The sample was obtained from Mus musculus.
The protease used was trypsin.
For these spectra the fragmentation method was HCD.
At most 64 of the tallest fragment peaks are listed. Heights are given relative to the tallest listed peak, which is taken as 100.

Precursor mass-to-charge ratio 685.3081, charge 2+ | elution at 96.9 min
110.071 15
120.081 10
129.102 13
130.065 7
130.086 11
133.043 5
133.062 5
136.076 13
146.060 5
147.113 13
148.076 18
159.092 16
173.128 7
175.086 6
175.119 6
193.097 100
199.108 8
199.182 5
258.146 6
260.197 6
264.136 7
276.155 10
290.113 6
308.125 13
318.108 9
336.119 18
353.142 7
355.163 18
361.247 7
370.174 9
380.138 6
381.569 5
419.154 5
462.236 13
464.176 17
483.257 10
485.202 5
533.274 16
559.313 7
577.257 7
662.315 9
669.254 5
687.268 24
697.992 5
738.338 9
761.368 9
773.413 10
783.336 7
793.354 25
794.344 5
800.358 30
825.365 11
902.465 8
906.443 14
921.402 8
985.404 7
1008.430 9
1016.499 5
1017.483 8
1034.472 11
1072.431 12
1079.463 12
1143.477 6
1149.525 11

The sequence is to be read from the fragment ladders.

The precursor at m/z 685.3081, charge 2+, has a neutral mass of 1368.602 Da.

The y series goes from the C-terminus, and its starting value is water plus a proton (19.018):
y1 147.113: +128.095 = K
y2 276.155: +129.042 = E
y3 462.236: +186.081 = W
y4 533.274: +71.038 = A
y5 662.315: +129.041 = E
y6 793.354: +131.039 = M
y7 906.443: +113.089 = L/I
y9 1149.525: +243.082 = a mass that would fit D + Q, or E + N, or G + W
Difference between MH+ and the last y ion: 220.08 = Y with the terminal +57.02

b series, read from the N-terminus, beginning at a proton (1.007):
b? 336.119: +335.112 = an unresolved gap
b? 464.176: +128.057 = Q
b? 577.257: +113.081 = L/I

The complement of y 1149.525 lies 115.03 from b 336.119: D

[Carbamidomethyl]-YDQLMEAWEK matches; calculated mass 1368.602 Da. The masses do not tell L from I, so that choice is not read from the ladders.

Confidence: strong, 85%
Labelled peaks: y1+ +K 147.113; y2+ +E 276.155; y3+ +W 462.236; y4+ +A 533.274; y5+ +E 662.315; y6+ +M 793.354; y7+ +L 906.443; y9+ +DQ 1149.525; b2+ +[Carbamidomethyl]-YD 336.119; b3+ +Q 464.176; b4+ +L 577.257; y1-H2O+ 129.102; y1-NH3+ 130.086; y2-H2O+ 258.146; y8-H2O+ 1016.499; y8-NH3+ 1017.483; b2-H2O+ 318.108; a1+ 193.097; a2+ 308.125; imm(Y) 136.076; imm(W) 159.092